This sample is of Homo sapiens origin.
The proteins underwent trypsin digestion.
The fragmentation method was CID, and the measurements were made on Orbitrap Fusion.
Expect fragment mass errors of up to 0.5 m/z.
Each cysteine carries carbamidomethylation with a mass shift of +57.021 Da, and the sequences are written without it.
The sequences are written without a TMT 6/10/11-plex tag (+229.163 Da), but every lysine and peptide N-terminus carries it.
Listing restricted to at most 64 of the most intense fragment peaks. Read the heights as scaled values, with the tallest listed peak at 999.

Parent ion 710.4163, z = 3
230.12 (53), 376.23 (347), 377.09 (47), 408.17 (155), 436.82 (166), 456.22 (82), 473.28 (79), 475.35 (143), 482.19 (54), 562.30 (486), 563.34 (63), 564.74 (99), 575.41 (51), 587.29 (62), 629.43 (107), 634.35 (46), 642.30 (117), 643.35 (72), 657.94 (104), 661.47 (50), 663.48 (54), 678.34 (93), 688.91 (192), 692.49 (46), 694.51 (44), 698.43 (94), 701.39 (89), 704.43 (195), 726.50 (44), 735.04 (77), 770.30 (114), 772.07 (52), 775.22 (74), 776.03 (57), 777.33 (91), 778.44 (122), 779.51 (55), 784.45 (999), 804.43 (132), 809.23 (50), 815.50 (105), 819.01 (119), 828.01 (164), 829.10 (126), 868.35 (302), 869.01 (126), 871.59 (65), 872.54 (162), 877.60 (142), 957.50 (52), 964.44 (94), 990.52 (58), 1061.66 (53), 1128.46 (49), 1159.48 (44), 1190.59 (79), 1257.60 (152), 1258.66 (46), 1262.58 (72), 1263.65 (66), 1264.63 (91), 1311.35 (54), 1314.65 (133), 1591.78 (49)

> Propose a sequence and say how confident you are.
VFVQTPNLEGPGVSVK, almost certain

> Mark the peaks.
376.23 (y1) | 377.09 (y1 M+1) | 408.17 (y6^2+) | 436.82 (y7^2+) | 475.35 (y2) | 562.30 (y3) | 563.34 (y3 M+1) | 564.74 (b8^2+) | 575.41 (b3) | 629.43 (b9^2+) | 657.94 (b10^2+) | 661.47 (y4) | 663.48 (y11^2+) | 701.39 (y5-NH3) | 704.43 (parent-H2O^3+) | 735.04 (b12^2+) | 778.44 (y13^2+) | 784.45 (b13^2+) | 804.43 (b5) | 815.50 (y6) | 868.35 (b15-H2O^2+) | 872.54 (y7) | 877.60 (b15^2+) | 1257.60 (b9) | 1258.66 (b9 M+1) | 1314.65 (b10)

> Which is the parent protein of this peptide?
Collagen alpha-1(XII) chain (COL12A1, Q99715), residues 2272 to 2287.